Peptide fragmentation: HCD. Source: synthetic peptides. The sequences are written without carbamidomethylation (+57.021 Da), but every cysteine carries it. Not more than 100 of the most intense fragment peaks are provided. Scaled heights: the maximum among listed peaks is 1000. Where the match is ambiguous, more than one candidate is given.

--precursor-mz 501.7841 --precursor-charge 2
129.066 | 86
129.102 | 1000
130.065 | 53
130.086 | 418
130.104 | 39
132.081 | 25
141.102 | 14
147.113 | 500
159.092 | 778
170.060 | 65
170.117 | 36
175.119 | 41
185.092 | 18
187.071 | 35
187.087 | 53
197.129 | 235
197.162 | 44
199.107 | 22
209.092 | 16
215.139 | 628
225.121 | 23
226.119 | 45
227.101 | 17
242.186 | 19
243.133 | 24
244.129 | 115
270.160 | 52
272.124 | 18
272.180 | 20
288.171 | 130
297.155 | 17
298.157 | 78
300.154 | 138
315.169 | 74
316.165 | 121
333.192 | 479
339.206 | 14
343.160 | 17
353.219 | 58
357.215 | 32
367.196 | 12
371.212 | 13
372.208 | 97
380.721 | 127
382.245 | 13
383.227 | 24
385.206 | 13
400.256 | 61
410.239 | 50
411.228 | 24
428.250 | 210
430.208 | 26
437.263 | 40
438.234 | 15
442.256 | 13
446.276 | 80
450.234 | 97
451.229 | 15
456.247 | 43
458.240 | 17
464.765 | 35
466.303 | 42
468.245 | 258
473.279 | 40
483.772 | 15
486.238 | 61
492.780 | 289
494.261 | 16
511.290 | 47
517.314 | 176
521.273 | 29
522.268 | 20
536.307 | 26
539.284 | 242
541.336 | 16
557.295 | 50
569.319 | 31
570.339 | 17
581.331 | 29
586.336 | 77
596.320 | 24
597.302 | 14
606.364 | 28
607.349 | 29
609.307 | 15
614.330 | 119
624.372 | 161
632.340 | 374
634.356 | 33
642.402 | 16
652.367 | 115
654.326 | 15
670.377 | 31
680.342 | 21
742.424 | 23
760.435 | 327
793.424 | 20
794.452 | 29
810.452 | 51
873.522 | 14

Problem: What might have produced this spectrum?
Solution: EIKDALWK, probability 99%

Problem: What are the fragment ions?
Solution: 147.113 y1 +K, 333.192 y2 +W, 446.276 y3 +L, 517.314 y4 +A, 632.340 y5 +D, 760.435 y6 +K, 380.721 y6(2+), 873.522 y7 +I, 437.263 y7(2+), 243.133 b2 +EI, 557.295 b5 +KDA, 670.377 b6 +L, 129.102 y1-H2O, 130.086 y1-NH3, 316.165 y2-NH3, 614.330 y5-H2O, 742.424 y6-H2O, 372.208 y6-NH3(2+), 225.121 b2-H2O, 353.219 b3-H2O, 468.245 b4-H2O, 539.284 b5-H2O, 652.367 b6-H2O, 215.139 a2, 492.780 parent-H2O(2+), 187.071 DA internal, 242.186 IK internal, 244.129 KD internal, 300.154 DAL internal, 315.169 KDA internal, 357.215 IKD internal, 428.250 IKDA internal, 486.238 DALW internal, 159.092 imm(W)

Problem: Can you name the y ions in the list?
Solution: y1, y2, y3, y4, y5, y6 and y7.